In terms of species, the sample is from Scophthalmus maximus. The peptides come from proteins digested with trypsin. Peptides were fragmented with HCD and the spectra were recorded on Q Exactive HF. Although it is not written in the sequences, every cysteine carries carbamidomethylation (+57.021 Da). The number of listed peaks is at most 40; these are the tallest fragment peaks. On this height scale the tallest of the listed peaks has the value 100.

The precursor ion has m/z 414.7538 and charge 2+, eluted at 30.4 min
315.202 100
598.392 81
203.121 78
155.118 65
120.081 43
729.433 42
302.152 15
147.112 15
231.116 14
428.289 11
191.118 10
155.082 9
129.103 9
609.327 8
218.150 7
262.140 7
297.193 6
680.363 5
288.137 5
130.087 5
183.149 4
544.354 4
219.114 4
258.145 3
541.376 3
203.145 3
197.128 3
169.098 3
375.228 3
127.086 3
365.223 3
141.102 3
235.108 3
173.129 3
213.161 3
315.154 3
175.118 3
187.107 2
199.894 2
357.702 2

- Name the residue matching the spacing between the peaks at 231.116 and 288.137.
  Observed 57.021, residue mass 57.021, matched to glycine (G).

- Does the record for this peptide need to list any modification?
  None to report.

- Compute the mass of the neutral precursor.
  Take the m/z, subtract 1.00728, multiply what remains by 2, and you get 827.493 Da.

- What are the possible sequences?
  VMGLLPAK
Assignment confidence: 99%
Lower-ranked matches: none

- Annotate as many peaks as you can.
  y1-H2O+ at 129.103; y1-NH3+ at 130.087; int. PA-CO at 141.102; y1+ at 147.112; int. PA at 169.098; a2+ at 203.121; y2+ at 218.150; b2+ at 231.116; b3+ at 288.137; y3-H2O+ at 297.193; int. MGL at 302.152; y3+ at 315.202; y7++ at 365.223; y4+ at 428.289; y5+ at 541.376; y6+ at 598.392; y7+ at 729.433

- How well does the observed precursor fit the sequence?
  The calculated m/z is 414.7542, so the error is -1.0 ppm.

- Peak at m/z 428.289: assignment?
  The peak at m/z 428.289 belongs to y4+, i.e. the last 4 residues (LPAK), charge 1+.

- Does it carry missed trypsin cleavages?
  No, none.

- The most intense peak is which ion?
  The peak at m/z 315.202 is the ion y3+, which here means the last 3 residues (PAK), charge 1+.